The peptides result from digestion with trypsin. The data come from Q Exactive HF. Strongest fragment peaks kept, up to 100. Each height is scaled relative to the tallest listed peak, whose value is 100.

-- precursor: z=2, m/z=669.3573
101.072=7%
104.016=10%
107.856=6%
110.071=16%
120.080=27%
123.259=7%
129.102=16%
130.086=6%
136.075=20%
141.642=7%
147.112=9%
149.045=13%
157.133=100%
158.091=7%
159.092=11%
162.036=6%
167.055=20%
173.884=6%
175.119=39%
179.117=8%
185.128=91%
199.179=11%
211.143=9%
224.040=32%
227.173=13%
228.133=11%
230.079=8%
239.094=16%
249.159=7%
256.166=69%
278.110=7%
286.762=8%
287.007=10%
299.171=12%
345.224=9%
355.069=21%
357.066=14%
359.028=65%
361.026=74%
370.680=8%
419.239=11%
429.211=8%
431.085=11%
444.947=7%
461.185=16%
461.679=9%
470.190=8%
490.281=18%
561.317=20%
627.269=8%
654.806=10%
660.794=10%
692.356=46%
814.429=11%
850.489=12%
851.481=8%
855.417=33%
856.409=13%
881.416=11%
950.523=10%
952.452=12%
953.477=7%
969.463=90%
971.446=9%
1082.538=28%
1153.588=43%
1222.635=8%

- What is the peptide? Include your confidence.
  * AIAINYMAALMR, high

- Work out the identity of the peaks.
  y_1 = 175.119, y_3 = 419.239, y_4 = 490.281, y_5 = 561.317, y_6 = 692.356, y_7 = 855.417, y_8 = 969.463, y_9 = 1082.538, y_10 = 1153.588, b_2 = 185.128, b_3 = 256.166, y_1-NH3 = 158.091, a_2 = 157.133, internal IN = 228.133, internal AIN = 299.171, immonium Y = 136.075

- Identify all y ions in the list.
  y1, y3, y4, y5, y6, y7, y8, y9 and y10.

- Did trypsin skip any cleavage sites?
  None present.